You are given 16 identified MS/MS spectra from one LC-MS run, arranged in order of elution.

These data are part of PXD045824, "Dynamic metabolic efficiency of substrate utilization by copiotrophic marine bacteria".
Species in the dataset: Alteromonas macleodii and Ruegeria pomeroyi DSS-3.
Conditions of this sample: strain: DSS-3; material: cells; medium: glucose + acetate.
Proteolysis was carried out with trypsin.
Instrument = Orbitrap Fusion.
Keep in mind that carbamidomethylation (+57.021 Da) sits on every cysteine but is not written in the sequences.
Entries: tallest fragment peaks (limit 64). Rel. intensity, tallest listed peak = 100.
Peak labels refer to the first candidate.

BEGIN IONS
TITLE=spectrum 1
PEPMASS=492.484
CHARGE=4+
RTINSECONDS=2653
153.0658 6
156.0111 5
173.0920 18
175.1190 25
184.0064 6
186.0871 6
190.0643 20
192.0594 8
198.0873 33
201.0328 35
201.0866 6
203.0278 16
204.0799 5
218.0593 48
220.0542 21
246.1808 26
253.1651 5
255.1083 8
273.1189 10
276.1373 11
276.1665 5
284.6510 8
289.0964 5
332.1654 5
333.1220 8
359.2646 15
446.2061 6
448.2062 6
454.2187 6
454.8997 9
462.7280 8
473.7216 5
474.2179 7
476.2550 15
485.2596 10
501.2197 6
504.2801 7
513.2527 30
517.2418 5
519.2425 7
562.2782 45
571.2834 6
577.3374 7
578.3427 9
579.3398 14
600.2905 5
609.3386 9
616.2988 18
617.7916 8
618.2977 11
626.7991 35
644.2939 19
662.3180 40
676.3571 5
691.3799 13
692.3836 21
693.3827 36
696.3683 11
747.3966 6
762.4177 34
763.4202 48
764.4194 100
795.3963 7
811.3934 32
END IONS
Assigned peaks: y1 at 175.1190, y7++ at 476.2550, a6 at 485.2596, y4 at 504.2801, b6 at 513.2527, y9++ at 562.2782, a7 at 616.2988, y10-H2O++ at 617.7916, y10-H2O++ 13C at 618.2977, y10++ at 626.7991, b7 at 644.2939, y11++ at 662.3180, y6 at 795.3963
Top hit: GRGQGGMAEGDRYQSIER
Estimated confidence: strong
Also possible: none found

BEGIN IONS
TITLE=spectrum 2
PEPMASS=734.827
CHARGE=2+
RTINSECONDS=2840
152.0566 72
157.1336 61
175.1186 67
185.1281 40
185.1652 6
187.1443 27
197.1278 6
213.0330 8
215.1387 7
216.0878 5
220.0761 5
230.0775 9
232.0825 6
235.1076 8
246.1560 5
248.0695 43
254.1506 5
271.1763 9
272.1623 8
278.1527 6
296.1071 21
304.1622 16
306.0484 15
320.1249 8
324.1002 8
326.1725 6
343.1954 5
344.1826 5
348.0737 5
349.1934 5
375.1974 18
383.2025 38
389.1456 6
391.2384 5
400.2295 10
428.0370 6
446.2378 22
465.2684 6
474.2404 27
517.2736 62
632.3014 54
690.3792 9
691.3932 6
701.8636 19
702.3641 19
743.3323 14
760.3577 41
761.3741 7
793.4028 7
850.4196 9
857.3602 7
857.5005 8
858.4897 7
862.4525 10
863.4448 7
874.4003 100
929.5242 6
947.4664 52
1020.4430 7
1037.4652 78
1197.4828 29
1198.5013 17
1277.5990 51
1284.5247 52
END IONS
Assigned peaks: a2 at 157.1336, y1 at 175.1186, b2 at 185.1281, internal-SC-CO at 220.0761, internal-SC at 248.0695, b3-H2O at 254.1506, b3 at 272.1623, internal-CY-CO at 296.1071, y2 at 304.1622, internal-CY at 324.1002, y3 at 375.1974, y4 at 446.2378, y5 at 517.2736, y6 at 632.3014, y7-NH3 at 743.3323, y7 at 760.3577, y8 at 874.4003, y9-NH3 at 1020.4430, y9 at 1037.4652, y10 at 1197.4828, y11 at 1284.5247
Top hit: ALSCYNQDAAAER
Estimated confidence: very strong
Also possible: none found

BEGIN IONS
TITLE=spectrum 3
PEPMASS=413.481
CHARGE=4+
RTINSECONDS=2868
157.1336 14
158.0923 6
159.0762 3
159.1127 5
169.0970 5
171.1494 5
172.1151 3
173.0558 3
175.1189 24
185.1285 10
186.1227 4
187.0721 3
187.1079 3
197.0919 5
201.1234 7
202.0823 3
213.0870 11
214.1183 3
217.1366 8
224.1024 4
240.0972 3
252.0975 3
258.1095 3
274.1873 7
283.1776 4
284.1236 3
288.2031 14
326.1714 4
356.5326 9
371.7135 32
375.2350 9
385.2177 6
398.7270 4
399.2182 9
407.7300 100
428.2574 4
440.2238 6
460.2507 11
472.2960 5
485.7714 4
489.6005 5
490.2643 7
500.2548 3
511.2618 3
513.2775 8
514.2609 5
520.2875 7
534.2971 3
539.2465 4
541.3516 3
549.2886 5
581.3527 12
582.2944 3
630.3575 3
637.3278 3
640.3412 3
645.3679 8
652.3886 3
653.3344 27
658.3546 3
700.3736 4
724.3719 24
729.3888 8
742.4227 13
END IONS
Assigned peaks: a2 at 157.1336, y1-NH3 at 158.0923, y1 at 175.1189, b2 at 185.1285, internal-AAA at 214.1183, internal-PAD at 284.1236, y3 at 375.2350, internal-RDL at 385.2177, y7-H2O++ at 398.7270, y7-NH3++ at 399.2182, y7++ at 407.7300, internal-RPAD at 440.2238, y14+++ at 489.6005, y4 at 490.2643, y15+++ at 513.2775, y10++ at 549.2886, internal-PARDLS at 640.3412, y6-NH3 at 700.3736
Top hit: LAAAARPADPARDLSR
Estimated confidence: strong
Also possible: none found

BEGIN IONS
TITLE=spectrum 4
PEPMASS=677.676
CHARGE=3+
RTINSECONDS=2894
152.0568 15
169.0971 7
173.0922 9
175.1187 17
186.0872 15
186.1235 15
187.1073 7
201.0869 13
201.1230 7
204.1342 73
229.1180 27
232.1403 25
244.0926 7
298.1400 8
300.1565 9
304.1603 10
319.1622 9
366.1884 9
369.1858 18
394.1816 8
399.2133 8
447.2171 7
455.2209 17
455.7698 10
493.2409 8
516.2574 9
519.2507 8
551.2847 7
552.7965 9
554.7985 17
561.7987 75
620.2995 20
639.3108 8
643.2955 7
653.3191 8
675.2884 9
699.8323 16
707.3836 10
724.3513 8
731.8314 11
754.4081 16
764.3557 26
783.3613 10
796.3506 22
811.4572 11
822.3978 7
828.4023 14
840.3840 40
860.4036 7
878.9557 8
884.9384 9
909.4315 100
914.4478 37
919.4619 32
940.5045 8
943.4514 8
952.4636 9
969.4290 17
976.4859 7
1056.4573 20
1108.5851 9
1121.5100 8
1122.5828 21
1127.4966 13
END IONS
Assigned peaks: b2 at 186.0872, y2-H2O at 186.1235, y2-NH3 at 187.1073, y2 at 204.1342, internal-GAD at 244.0926, y3 at 319.1622, a4 at 366.1884, internal-RPD at 369.1858, b4 at 394.1816, y5 at 447.2171, b8++ at 455.2209, internal-FRPD at 516.2574, internal-PPLGAD at 551.2847, y11-H2O++ at 552.7965, y11++ at 561.7987, b11++ at 639.3108, y8 at 754.4081, b8 at 909.4315, b17++ at 914.4478, b10 at 1121.5100, y11 at 1122.5828
Top hit: ANAHFRPDPDRPPLGADGK
Estimated confidence: strong
Also possible: none found

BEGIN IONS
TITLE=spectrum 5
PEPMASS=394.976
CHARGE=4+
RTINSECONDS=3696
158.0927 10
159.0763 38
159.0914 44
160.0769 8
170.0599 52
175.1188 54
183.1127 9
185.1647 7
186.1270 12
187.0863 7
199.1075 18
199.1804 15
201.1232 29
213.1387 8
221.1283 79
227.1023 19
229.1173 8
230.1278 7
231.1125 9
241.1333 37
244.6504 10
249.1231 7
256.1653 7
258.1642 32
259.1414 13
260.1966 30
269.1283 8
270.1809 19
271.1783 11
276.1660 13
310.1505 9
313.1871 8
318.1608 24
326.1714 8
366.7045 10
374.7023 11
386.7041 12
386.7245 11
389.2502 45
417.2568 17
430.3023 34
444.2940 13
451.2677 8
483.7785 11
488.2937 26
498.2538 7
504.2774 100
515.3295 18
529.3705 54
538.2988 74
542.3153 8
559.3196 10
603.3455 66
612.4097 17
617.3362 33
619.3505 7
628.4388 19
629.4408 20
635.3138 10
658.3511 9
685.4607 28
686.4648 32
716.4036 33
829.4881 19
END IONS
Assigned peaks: y1-NH3 at 158.0927, y1 at 175.1188, y5++ at 244.6504, y14++++ at 366.7045, b7++ at 374.7023, y4 at 417.2568, y9++ at 483.7785, y5 at 488.2937, y6 at 617.3362, y12++ at 619.3505, y7 at 716.4036, y8 at 829.4881
Top hit: IPEVTAHLVEAGGKR
Estimated confidence: very strong
Also possible: none found
Likely co-fragmented peptide: TGVVGIIK (2+), giving b2 at 159.0763, y2 at 260.1966, y4 at 430.3023, y5 at 529.3705, y6 at 628.4388, y7 at 685.4607

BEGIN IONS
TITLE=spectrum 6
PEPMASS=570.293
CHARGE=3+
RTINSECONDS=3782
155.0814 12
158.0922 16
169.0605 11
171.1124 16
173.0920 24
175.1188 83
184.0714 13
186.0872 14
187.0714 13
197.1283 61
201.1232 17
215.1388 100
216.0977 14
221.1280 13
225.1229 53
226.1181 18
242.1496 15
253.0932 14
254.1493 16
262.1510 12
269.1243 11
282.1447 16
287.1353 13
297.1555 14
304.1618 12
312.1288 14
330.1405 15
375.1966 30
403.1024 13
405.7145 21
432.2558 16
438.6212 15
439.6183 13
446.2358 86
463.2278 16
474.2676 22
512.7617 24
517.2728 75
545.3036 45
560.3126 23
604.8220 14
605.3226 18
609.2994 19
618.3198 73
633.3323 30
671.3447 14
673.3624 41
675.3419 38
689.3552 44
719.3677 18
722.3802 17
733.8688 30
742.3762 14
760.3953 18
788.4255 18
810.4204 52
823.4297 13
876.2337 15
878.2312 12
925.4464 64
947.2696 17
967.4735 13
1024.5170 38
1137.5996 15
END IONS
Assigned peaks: y1-NH3 at 158.0922, internal-LG at 171.1124, y1 at 175.1188, a2 at 215.1388, internal-SGA at 216.0977, b2-H2O at 225.1229, internal-GAL at 242.1496, internal-DH at 253.0932, b3-H2O at 282.1447, y2-NH3 at 287.1353, y2 at 304.1618, y7++ at 405.7145, y8++ at 463.2278, y4 at 474.2676, y9++ at 512.7617, y5 at 545.3036, y11++ at 604.8220, y11++ 13C at 605.3226, b13-H2O++ at 609.2994, y12++ at 633.3323, y6 at 673.3624, y15++ at 733.8688, y7 at 810.4204, y8 at 925.4464, y9 at 1024.5170, y10 at 1137.5996
Top hit: ELGGSGALVDHQAGLER
Estimated confidence: very strong
Also possible: none found

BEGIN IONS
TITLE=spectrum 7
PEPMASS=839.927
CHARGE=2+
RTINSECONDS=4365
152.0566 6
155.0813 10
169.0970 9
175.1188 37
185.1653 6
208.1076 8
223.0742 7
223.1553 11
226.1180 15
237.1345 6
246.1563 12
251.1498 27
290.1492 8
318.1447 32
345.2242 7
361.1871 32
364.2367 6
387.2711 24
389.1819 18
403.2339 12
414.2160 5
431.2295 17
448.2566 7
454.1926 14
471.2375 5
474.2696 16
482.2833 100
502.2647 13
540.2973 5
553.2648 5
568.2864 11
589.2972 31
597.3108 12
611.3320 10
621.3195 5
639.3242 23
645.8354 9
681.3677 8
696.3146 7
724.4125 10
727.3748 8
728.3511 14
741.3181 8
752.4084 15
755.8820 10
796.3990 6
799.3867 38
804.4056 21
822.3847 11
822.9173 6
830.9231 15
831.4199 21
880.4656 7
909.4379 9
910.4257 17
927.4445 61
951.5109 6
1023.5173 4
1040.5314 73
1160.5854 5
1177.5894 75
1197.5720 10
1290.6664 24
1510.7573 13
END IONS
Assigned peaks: internal-PG at 155.0813, b2 at 169.0970, y1 at 175.1188, b3-H2O at 208.1076, internal-LH-CO at 223.1553, b3 at 226.1180, internal-HV at 237.1345, y2 at 246.1563, internal-LH at 251.1498, internal-PGY at 318.1447, y3 at 345.2242, a4 at 361.1871, internal-LHL at 364.2367, b4 at 389.1819, internal-YLH at 414.2160, internal-PGYL at 431.2295, internal-GYLH at 471.2375, a5 at 474.2696, y4 at 482.2833, b5 at 502.2647, internal-PGYLH at 568.2864, y10++ at 589.2972, y5 at 597.3108, a6 at 611.3320, b6-H2O at 621.3195, b6 at 639.3242, y11++ at 645.8354, internal-PGYLHL at 681.3677, a7 at 724.4125, y12++ at 727.3748, y6 at 728.3511, b7 at 752.4084, y13++ at 755.8820, y7 at 799.3867, y14++ at 804.4056, parent-H2O++ at 830.9231, parent-NH3++ at 831.4199, b8 at 880.4656, y8-H2O at 909.4379, y8-NH3 at 910.4257, y8 at 927.4445, b9 at 951.5109, y9 at 1040.5314, y10 at 1177.5894, b11 at 1197.5720, y11 at 1290.6664, y13 at 1510.7573
Top hit: APGYLHLQAMDHVAR
Estimated confidence: very strong
Also possible: none found

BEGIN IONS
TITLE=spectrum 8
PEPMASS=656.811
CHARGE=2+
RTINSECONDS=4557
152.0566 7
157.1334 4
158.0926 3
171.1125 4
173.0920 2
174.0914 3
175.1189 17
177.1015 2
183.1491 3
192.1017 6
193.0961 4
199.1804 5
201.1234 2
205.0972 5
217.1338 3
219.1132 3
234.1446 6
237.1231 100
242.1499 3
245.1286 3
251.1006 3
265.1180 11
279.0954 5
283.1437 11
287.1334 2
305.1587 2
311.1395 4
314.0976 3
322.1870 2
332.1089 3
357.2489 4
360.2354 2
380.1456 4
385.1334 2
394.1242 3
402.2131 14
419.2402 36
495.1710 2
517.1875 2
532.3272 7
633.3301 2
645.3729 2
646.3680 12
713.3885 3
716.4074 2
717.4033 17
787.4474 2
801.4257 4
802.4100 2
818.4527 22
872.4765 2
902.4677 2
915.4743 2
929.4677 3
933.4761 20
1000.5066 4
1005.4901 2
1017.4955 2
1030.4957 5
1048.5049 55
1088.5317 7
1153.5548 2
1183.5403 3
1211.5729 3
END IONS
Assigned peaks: y1-NH3 at 158.0926, internal-TA at 173.0920, y1 at 175.1189, internal-PF-CO at 217.1338, a2 at 237.1231, internal-PF at 245.1286, internal-YD-CO at 251.1006, b2 at 265.1180, internal-YD at 279.0954, internal-TAN at 287.1334, y2-NH3 at 305.1587, internal-DDT-H2O at 314.0976, y2 at 322.1870, internal-DDT at 332.1089, b3 at 380.1456, internal-YDD at 394.1242, y3-NH3 at 402.2131, y3 at 419.2402, b4 at 495.1710, y4 at 532.3272, y5 at 646.3680, y6 at 717.4033, y7-NH3 at 801.4257, y7 at 818.4527, y8-H2O at 915.4743, y8 at 933.4761, y9-H2O at 1030.4957, y9 at 1048.5049, y10 at 1211.5729
Top hit: TYDDTANIPFR
Estimated confidence: very strong
Also possible: none found

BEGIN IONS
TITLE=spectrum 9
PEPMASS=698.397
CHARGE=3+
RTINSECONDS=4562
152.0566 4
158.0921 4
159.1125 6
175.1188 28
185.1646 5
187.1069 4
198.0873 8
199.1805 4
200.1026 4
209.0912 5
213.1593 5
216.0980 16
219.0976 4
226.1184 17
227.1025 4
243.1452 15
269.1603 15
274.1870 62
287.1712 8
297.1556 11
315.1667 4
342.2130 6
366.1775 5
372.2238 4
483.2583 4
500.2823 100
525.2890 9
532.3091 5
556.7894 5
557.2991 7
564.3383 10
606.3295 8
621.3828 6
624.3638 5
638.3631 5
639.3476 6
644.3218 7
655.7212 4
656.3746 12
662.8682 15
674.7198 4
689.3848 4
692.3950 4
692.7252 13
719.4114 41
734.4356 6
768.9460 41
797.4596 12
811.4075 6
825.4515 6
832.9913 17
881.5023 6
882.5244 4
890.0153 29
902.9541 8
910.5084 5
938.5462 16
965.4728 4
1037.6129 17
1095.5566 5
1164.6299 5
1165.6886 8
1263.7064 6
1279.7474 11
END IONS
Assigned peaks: y1-NH3 at 158.0921, internal-SV-CO at 159.1125, y1 at 175.1188, internal-VI-CO at 185.1646, internal-SV at 187.1069, b3-H2O at 198.0873, internal-PE-H2O at 209.0912, internal-VI at 213.1593, b3 at 216.0980, internal-PE at 227.1025, internal-NK at 243.1452, y2 at 274.1870, a4 at 287.1712, b4-H2O at 297.1556, b4 at 315.1667, internal-VNK at 342.2130, y4-NH3 at 483.2583, y4 at 500.2823, y10++ at 556.7894, b6 at 557.2991, y11++ at 606.3295, b7-H2O at 638.3631, b7-NH3 at 639.3476, b7 at 656.3746, y12++ at 662.8682, y19+++ at 674.7198, parent-H2O+++ at 692.3950, parent-NH3+++ at 692.7252, y13++ at 719.4114, y14++ at 768.9460, b16++ at 797.4596, y7-NH3 at 811.4075, y15++ at 832.9913, y16-NH3++ at 881.5023, y16++ at 890.0153, b18++ at 910.5084, y10-NH3 at 1095.5566
Top hit: AGSVNKVILVGNLGRDPEVR
Estimated confidence: very strong
Also possible: none found

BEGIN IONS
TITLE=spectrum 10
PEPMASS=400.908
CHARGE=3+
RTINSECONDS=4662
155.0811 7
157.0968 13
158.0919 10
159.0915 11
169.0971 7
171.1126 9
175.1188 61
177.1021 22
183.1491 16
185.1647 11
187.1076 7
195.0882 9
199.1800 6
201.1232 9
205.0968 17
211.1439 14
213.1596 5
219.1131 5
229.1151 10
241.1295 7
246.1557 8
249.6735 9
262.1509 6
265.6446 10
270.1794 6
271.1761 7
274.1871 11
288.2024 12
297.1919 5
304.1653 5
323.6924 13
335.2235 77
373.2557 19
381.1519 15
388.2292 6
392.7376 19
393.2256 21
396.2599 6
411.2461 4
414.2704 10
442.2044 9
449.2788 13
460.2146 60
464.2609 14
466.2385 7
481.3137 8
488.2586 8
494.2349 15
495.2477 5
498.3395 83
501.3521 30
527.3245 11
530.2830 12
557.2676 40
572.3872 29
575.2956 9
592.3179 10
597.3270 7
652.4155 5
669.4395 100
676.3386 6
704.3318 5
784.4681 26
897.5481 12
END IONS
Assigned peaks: internal-GV at 157.0968, y1-NH3 at 158.0919, internal-PA at 169.0971, y1 at 175.1188, a2 at 177.1021, internal-VI-CO at 185.1647, b2 at 205.0968, internal-VI at 213.1596, internal-GVI at 270.1794, y2 at 274.1871, internal-PAK at 297.1919, b3 at 304.1653, y6++ at 335.2235, y3 at 373.2557, y7++ at 392.7376, internal-PAKV at 396.2599, y8++ at 449.2788, y4 at 501.3521, y10++ at 527.3245, y5 at 572.3872, y6-NH3 at 652.4155, y6 at 669.4395, y7 at 784.4681, y8 at 897.5481
Top hit: FGVIDPAKVVR
Estimated confidence: very strong
Also possible: none found
Likely co-fragmented peptide: TRSDPFPLIR (3+), giving y2 at 288.2024, b4 at 460.2146, y4 at 498.3395, b5 at 557.2676, b6 at 704.3318

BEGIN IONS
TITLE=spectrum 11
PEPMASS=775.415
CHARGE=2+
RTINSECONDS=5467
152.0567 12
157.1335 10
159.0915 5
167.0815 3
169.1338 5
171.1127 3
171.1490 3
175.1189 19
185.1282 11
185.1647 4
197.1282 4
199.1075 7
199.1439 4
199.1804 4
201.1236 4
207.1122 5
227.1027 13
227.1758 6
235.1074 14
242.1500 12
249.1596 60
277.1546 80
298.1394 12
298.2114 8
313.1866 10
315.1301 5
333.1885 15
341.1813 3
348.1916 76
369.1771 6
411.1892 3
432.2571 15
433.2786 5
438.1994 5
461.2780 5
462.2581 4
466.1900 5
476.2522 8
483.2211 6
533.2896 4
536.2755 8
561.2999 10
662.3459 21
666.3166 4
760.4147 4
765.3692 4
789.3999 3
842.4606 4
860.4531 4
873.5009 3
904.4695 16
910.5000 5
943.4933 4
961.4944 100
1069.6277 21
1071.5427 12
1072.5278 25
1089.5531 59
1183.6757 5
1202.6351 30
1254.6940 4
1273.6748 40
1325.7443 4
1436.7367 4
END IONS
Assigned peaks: internal-AL-CO at 157.1335, y1 at 175.1189, internal-AL at 185.1282, internal-YA-CO at 207.1122, internal-YA at 235.1074, internal-LQ at 242.1500, a2 at 249.1596, b2 at 277.1546, internal-ALQ at 313.1866, internal-QGE at 315.1301, y3 at 333.1885, b3 at 348.1916, y4 at 432.2571, a4 at 433.2786, b4 at 461.2780, internal-YALQ at 476.2522, y10-H2O++ at 536.2755, y5 at 561.2999, y6 at 662.3459, y8 at 904.4695, y9 at 961.4944, y10-H2O at 1071.5427, y10-NH3 at 1072.5278, y10 at 1089.5531, y11 at 1202.6351, y12 at 1273.6748, y13 at 1436.7367
Top hit: IYALQGELTEVGTR
Estimated confidence: very strong
Also possible: none found

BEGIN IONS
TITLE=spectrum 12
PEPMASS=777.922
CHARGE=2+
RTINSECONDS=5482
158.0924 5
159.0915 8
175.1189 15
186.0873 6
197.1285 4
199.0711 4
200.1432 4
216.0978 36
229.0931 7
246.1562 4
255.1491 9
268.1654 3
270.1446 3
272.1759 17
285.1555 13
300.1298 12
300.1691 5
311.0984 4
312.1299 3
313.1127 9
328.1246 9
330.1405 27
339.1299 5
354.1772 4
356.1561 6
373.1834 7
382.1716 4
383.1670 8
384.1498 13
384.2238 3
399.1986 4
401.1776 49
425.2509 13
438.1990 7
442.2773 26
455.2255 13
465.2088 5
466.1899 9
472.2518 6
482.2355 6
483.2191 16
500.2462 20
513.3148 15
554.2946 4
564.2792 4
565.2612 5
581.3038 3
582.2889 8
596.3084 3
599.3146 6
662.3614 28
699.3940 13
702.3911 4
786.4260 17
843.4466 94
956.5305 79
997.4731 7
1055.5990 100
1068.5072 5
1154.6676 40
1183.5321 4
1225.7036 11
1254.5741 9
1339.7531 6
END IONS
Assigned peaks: y1-NH3 at 158.0924, Imm-W at 159.0915, y1 at 175.1189, internal-NA at 186.0873, internal-PV at 197.1285, b2-NH3 at 199.0711, b2 at 216.0978, internal-NN at 229.0931, y2 at 246.1562, internal-APV at 268.1654, internal-NAV at 285.1555, internal-NNA at 300.1298, b3-H2O at 312.1299, b3-NH3 at 313.1127, b3 at 330.1405, a4 at 373.1834, b4-H2O at 383.1670, b4-NH3 at 384.1498, internal-NAVV at 384.2238, internal-NNAV at 399.1986, b4 at 401.1776, y4-NH3 at 425.2509, y4 at 442.2773, a5 at 472.2518, b5-H2O at 482.2355, b5-NH3 at 483.2191, b5 at 500.2462, y5 at 513.3148, b6-H2O at 581.3038, b6-NH3 at 582.2889, b6 at 599.3146, y6 at 699.3940, y7 at 786.4260, y8 at 843.4466, y9 at 956.5305, y10 at 1055.5990, y11 at 1154.6676, y12 at 1225.7036, y13 at 1339.7531
Top hit: TNNAVVIGSWAPVAR
Estimated confidence: very strong
Also possible: none found

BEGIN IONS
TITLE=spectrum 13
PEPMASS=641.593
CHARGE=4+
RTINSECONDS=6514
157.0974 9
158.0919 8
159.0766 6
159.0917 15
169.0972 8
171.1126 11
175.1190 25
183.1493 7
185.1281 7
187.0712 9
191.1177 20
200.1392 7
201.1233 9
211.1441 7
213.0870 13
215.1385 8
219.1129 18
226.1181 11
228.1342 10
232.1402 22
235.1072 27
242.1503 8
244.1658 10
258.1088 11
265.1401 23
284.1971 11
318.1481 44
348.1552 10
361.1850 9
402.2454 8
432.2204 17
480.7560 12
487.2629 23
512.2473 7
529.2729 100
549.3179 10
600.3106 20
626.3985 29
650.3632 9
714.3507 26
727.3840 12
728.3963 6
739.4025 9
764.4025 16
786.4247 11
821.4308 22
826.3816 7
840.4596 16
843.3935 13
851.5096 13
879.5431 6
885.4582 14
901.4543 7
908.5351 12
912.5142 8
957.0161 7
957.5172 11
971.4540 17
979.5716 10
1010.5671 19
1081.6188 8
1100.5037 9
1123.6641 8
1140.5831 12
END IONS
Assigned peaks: internal-GV at 157.0974, y1-NH3 at 158.0919, internal-EG-CO at 159.0766, internal-AP at 169.0972, b2 at 171.1126, y1 at 175.1190, internal-IP-CO at 183.1493, internal-LA at 185.1281, internal-EG at 187.0712, internal-IP at 211.1441, internal-AGV at 228.1342, y2 at 232.1402, internal-LAG at 242.1503, internal-EQ at 258.1088, y5++ at 265.1401, b3 at 284.1971, y3 at 361.1850, y4 at 432.2204, y5-NH3 at 512.2473, y5 at 529.2729, y6 at 600.3106, y7 at 714.3507, internal-PLKEQM at 727.3840, y8 at 843.3935, y10 at 971.4540, b9 at 1010.5671, y11 at 1100.5037, b10 at 1123.6641, y22++ at 1140.5831
Top hit: LGIPLKEQMILAGVEGAENAPAEGR
Estimated confidence: very strong
Also possible: none found

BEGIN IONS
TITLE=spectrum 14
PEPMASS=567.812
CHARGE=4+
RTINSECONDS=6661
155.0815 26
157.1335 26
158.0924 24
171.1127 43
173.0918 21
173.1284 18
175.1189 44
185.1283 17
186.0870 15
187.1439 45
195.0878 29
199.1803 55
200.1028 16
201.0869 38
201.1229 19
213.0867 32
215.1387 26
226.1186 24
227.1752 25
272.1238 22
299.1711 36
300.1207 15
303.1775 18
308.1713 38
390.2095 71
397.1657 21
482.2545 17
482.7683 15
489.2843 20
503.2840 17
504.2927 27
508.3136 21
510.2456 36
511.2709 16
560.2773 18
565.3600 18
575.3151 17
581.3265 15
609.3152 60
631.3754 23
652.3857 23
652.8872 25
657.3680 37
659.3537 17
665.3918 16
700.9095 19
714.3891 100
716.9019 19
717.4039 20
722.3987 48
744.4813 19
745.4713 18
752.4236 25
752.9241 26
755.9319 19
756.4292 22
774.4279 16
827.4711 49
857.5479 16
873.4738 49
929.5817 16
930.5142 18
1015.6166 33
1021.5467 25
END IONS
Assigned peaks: y1-NH3 at 158.0924, y1 at 175.1189, internal-GPA at 226.1186, internal-PDS at 300.1207, y3 at 303.1775, internal-GHL at 308.1713, y4 at 390.2095, b4 at 397.1657, a5 at 482.2545, y10++ at 482.7683, y5 at 489.2843, b5 at 510.2456, b6 at 609.3152, y7 at 657.3680, y8 at 714.3891, b7 at 722.3987, y9 at 827.4711, y11 at 1021.5467
Top hit: AMGHLVLPDSLLGHLGPAVSAGR
Estimated confidence: very strong
Also possible: none found
Likely co-fragmented peptide: GIQAAEISAILKDQIK (3+), giving b2 at 171.1127, b3 at 299.1711, y4 at 503.2840, y5 at 631.3754, y7 at 857.5479, y9 at 1015.6166

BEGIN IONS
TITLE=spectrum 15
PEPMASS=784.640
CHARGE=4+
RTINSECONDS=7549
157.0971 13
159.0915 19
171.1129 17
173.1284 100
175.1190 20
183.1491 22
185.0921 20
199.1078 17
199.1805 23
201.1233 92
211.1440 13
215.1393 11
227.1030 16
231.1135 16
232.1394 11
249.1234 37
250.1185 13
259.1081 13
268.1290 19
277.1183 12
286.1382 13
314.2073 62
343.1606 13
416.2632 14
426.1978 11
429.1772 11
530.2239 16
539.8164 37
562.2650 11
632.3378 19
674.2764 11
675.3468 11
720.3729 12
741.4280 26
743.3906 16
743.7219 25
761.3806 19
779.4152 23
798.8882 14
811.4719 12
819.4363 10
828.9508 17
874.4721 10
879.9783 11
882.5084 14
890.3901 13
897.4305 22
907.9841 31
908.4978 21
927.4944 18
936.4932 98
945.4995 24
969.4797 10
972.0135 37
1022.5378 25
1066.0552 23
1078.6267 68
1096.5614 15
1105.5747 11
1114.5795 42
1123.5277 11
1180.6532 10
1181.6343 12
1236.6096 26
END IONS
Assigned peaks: y1 at 175.1190, a2 at 249.1234, b2-H2O at 259.1081, internal-SPT-H2O at 268.1290, b2 at 277.1183, internal-SPT at 286.1382, internal-TGSP at 343.1606, y3 at 416.2632, y5 at 632.3378, y21+++ at 743.3906, y21+++ 13C at 743.7219, y6 at 761.3806, y13++ at 779.4152, y14++ at 828.9508, b9-H2O at 890.3901, y16++ at 907.9841, y8-H2O at 927.4944, y17++ at 936.4932, y8 at 945.4995, y18++ at 972.0135, y19++ at 1022.5378, y20++ at 1066.0552, y21-H2O++ at 1105.5747, y21++ at 1114.5795
Top hit: EFSTTGSPTPSTAGGTVLERVDAIESELQR
Estimated confidence: very strong
Also possible: none found
Likely co-fragmented peptide: TVLIPAENEKDLPEIPDNVKEGLTIIPVAHVSEVLK (5+), giving b2 at 201.1233, b3 at 314.2073, y7 at 811.4719, y8 at 882.5084, y10 at 1078.6267

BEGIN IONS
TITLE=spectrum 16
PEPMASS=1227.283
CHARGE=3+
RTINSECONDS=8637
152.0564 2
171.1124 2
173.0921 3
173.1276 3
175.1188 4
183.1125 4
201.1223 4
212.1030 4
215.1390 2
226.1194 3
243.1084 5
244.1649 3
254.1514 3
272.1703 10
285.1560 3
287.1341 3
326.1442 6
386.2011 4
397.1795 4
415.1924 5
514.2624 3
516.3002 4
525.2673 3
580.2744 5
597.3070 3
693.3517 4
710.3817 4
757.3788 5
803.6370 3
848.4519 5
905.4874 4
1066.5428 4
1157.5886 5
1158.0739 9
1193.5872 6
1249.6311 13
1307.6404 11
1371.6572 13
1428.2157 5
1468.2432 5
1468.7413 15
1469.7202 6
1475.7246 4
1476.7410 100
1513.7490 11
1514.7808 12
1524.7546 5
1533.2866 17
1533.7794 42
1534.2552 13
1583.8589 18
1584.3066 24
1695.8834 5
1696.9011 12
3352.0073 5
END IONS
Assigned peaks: internal-TA at 173.0921, a2 at 173.1276, y1 at 175.1188, b2-H2O at 183.1125, b2 at 201.1223, internal-TL at 215.1390, internal-NQ at 243.1084, a3 at 244.1649, b3-H2O at 254.1514, y2 at 272.1703, internal-TAN at 287.1341, b4 at 386.2011, internal-TANQ at 415.1924, b5 at 514.2624, b6-H2O at 597.3070, b7-H2O at 710.3817, y14++ at 757.3788, y21++ at 1157.5886, y23++ at 1249.6311, y25++ at 1371.6572, y26++ at 1428.2157, y27-NH3++ at 1468.2432, y27-NH3++ 13C at 1468.7413, y27++ at 1476.7410, y14 at 1513.7490, y28-NH3++ at 1524.7546, y28++ at 1533.2866, y28++ 13C at 1533.7794, y31-H2O++ at 1695.8834
Top hit: VTANQTLPLEDIAEMQALIDEELNTGVSANARPR
Estimated confidence: strong
Also possible: none found